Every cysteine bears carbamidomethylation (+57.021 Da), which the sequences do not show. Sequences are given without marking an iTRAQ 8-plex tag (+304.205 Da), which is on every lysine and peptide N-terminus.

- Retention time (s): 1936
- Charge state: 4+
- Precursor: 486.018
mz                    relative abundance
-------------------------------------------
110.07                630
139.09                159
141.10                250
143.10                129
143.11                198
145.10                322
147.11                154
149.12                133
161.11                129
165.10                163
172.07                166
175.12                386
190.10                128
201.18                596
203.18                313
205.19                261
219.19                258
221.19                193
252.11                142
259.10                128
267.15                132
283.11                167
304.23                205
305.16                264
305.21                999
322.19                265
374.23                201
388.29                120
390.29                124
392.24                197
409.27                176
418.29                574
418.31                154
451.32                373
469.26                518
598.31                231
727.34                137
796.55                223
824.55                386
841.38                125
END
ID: SKFENEEFFR
P(correct): 90%
Modifications: only the fixed ones | Chemical formula: C75[13C]14H133N21[15N]2O25 | Calculated mass: 1940.0253 Da | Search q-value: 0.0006 | Neutral mass: 1940.043 Da
What each peak is: y1 (175.12); y2-NH3 (305.16); cleaved tag (305.21); y2 (322.19); b1 (392.24); y3 (469.26); y4 (598.31); y5 (727.34); a2 (796.55); b2 (824.55); y6 (841.38)

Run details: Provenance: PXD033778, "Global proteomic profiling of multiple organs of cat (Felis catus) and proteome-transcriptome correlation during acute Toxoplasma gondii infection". Organism(s): Felis catus. Recorded for this sample: time: 7 days post-infection. The digestion used trypsin. Which instrument? TripleTOF 5600.